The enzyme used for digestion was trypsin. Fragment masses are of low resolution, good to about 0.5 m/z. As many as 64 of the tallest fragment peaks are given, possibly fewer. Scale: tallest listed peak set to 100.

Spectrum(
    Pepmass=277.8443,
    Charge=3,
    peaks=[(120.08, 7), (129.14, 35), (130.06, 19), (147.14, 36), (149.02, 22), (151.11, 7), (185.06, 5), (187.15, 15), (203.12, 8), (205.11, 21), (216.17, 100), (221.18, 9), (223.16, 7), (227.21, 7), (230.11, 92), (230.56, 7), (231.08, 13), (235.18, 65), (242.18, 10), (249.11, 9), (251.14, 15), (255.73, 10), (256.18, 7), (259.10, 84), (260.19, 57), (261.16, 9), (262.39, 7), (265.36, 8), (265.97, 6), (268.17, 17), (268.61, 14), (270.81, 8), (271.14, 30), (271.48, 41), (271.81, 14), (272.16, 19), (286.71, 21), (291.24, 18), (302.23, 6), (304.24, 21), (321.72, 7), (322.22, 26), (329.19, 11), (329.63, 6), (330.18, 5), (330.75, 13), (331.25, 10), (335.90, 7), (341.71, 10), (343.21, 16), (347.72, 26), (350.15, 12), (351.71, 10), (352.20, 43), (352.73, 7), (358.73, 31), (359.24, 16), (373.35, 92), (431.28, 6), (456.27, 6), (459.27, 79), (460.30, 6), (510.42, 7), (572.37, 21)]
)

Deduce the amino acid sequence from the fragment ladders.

Precursor record: m/z 277.8443 | charge 3+ | neutral mass 830.511 Da.

The y ladder begins at 19.018 (water plus a proton) and is read from the C-terminus:
y1 147.14: +128.12 = K/Q
y2 260.19: +113.05 = L/I
y3 373.35: +113.16 = L/I
y4 510.42: +137.07 = H
Subtract the last y ion from the whole peptide (MH+): 321.10 = a gap of unknown composition

The b ions, taken from the N-terminus, build up from a proton (1.007):
b2 251.14: +250.13 = a gap that may be H + L/I, or S + Y (this step gives no order)
b3 322.22: +71.08 = A
b4 459.27: +137.05 = H
b5 572.37: +113.10 = L/I
Mass difference, last b ion to MH+ minus H2O: 241.14 = a gap that may be K/Q + L/I (this step gives no order)

What the steps support is <250.13>AHLL(K/Q); they leave the rest open. L = Leu or Ile.

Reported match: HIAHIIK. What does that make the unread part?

Gap 250.13 -> HI (250.143)
Calculated mass 830.513 Da; observed 830.511 Da.

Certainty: confident, 99%
Assignments: y1-H2O = 129.14, y1 = 147.14, y3^2 = 187.15, b4-H2O^2 = 221.18, a2 = 223.16, b4^2 = 230.11, y2-H2O = 242.18, b2 = 251.14, y4^2 = 255.73, y2 = 260.19, b5^2 = 286.71, y5^2 = 291.24, b3-H2O = 304.24, b3 = 322.22, b6^2 = 343.21, y6^2 = 347.72, y3 = 373.35, b4 = 459.27, b4 iso1 = 460.30, y4 = 510.42, b5 = 572.37